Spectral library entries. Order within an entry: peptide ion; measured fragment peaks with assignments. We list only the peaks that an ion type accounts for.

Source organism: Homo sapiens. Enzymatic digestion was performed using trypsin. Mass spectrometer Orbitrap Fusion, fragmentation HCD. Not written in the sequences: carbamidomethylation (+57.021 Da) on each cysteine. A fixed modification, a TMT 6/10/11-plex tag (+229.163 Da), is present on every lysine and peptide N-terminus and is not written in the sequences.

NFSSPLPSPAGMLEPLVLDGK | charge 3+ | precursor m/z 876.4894
183.1489 11 int PL-CO
211.1441 17 int PL
226.1183 15 int PAG
230.1698 17 whole tag
310.2123 8 int PLV
353.1818 8 int PSPA
357.1590 8 int PAGM
376.2753 17 y(1)
410.2016 13 int PSPAG
433.2966 54 y(2)
485.8109 11 y(7)^2
491.2808 9 b(2)
541.2462 8 int PSPAGM
548.3239 33 y(3)
599.2859 8 int PAGMLE
661.4083 50 y(4)
665.3452 30 b(4)
760.4755 21 y(5)
970.6133 100 y(7)
1031.5725 10 a(8)
1041.5574 8 b(8)-H2O
1059.5658 40 b(8)
1081.6495 10 y(8)-H2O
1099.6511 18 y(8)
1212.7382 9 y(9)
1227.6537 9 b(10)
1284.6752 9 b(11)
1657.8469 9 b(14)
1658.8464 13 b(14) M+1
Confidence: 99%

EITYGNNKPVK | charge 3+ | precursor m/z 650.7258
230.1703 83 whole tag
331.2179 14 a(1)
359.2129 50 b(1)
376.2757 37 y(1)
444.3019 9 a(2)
465.3313 16 y(4)^2
472.2971 26 b(2)
475.3448 7 y(2)
513.8397 6 y(5)-NH3^2
522.3526 10 y(5)^2
572.3978 100 y(3)
573.3455 20 b(3)
607.8864 20 y(7)^2
644.7226 16 parent-H2O^3
645.0535 63 parent-NH3^3
689.4185 19 y(8)^2
689.8891 66 b(8)^2
736.4083 11 b(4)
739.9412 34 y(9)^2
787.9534 16 b(10)^2
793.4326 9 b(5)
796.4831 34 y(10)^2
907.4768 12 b(6)
1021.5131 9 b(7)
Confidence: 99%

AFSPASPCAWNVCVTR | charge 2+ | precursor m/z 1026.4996
159.0915 8 imm. W
175.1189 23 y(1)
230.1701 63 whole tag
273.2123 27 a(1)
301.2070 65 b(1)
420.2805 20 a(2)
448.2755 62 b(2)
507.3123 20 a(3)
535.2664 9 y(4)
535.3077 80 b(3)
703.3975 28 b(5)
748.3752 13 y(6)
762.4348 14 a(6)
790.4305 57 b(6)
934.4541 13 y(7)
1005.4850 12 y(8)
1017.4946 9 parent-H2O^2
1017.9955 18 parent-NH3^2
1118.5532 17 b(9)
1262.5764 64 y(10)
1349.6046 23 y(11)
1418.6713 10 b(11)
1420.6467 14 y(12)
1517.6998 100 y(13)
1604.7263 34 y(14)
1751.7960 27 y(15)
Confidence: 99%

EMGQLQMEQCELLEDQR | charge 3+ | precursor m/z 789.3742
101.0709 11 imm. Q
104.0528 9 imm. M
175.1189 12 y(1)
230.1700 12 whole tag
242.1497 10 int QL
261.0895 7 int ME
286.1506 7 y(2)-NH3
290.0801 9 int CE
303.1771 62 y(2)
359.2131 7 b(1)
389.1478 8 int QME
418.2041 16 y(3)
490.2531 11 b(2)
647.3379 12 a(4)
660.3309 28 y(5)
675.3330 100 b(4)
773.4155 27 y(6)
888.4797 8 a(6)
902.4585 21 y(7)
916.4760 70 b(6)
1047.5140 16 b(7)
1062.4869 33 y(8)
1172.5411 6 y(9)-H2O
1173.5237 13 y(9)-NH3
1176.5580 18 b(8)
1190.5453 21 y(9)
1304.6185 8 b(9)
1319.5895 18 y(10)
1450.6282 16 y(11)
Confidence: 99%